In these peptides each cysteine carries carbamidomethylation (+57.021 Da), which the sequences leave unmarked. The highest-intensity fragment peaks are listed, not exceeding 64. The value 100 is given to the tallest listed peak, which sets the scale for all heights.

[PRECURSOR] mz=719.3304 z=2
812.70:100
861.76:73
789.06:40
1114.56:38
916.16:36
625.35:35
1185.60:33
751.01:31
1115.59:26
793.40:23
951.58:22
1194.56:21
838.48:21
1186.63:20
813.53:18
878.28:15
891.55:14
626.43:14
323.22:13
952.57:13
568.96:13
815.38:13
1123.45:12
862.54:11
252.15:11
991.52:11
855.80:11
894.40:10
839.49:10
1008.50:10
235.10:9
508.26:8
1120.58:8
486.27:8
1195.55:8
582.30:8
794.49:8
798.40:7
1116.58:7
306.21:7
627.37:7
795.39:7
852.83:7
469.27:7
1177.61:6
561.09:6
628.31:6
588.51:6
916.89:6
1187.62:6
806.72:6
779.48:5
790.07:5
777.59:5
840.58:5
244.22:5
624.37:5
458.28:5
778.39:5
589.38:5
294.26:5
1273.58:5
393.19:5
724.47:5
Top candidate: DQADNTAVDDFVK
Assignment confidence: good, 90%
Chemical formula: C60H92N16O25 | Calculated monoisotopic mass: 1436.6420 Da | Precursor error: +3.0 ppm | Intensity explained: 16% | Residues the ladder does not order: D1-Q2, A7-V8, F11-K13
Assignments: y7 = 793.40, y11 = 1194.56, b8 = 815.38, y10 = 1123.45, y9-NH3 = 991.52, y8 = 894.40, y9 = 1008.50, y4 = 508.26, y11 isotope = 1195.55, y7 isotope = 794.49, b8-NH3 = 798.40, y11-NH3 = 1177.61, b2 = 244.22, b12-H2O = 1273.58, y3 = 393.19

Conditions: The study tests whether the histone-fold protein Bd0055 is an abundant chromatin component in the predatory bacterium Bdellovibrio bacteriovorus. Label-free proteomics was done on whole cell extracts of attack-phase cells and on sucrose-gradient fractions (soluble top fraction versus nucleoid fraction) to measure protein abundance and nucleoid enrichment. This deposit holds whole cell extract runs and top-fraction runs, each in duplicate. Sample details: organism: Bdellovibrio bacteriovorus; material: cells; extract: sucrose gradient top fraction (soluble cytosolic proteins); method: LTQ Orbitrap Velos, CID, 120 min stepped gradient. Proteins were cut into peptides with trypsin. The data were collected using CID fragmentation. Fragment tolerance: 0.5 m/z.